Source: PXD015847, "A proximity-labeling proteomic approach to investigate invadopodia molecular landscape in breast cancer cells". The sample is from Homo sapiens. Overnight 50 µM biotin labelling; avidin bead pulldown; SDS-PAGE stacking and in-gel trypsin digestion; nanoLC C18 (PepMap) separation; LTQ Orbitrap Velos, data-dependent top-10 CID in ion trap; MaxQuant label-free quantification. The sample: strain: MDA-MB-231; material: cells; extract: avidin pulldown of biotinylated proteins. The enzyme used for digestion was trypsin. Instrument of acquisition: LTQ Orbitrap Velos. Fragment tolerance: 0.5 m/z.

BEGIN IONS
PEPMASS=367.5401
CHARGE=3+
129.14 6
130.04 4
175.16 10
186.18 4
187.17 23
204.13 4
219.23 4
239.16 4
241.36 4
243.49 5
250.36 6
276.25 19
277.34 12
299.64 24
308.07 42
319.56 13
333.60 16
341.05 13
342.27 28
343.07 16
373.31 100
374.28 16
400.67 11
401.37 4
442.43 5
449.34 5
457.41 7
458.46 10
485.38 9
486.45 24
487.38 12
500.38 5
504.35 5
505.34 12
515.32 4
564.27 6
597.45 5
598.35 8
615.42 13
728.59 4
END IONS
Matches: {"[Carbamidomethyl]-KAKDDLPTR": "likely", "K[Carbamidomethyl]AKDDLPTR": "unlikely"}
Same sequence; the site is what is uncertain.
Peak identities (top candidate):
  129.14 b(2)^2+
  175.16 y(1)
  186.18 b(1)
  187.17 y(3)^2+
  239.16 b(2)-H2O
  276.25 y(2)
  308.07 b(5)^2+
  373.31 y(3)
  374.28 y(3) isotope
  449.34 y(8)-H2O^2+
  458.46 y(8)^2+
  486.45 y(4)
  500.38 b(4)
  597.45 b(5)-H2O
  598.35 b(5)-NH3
  615.42 b(5)
  728.59 b(6)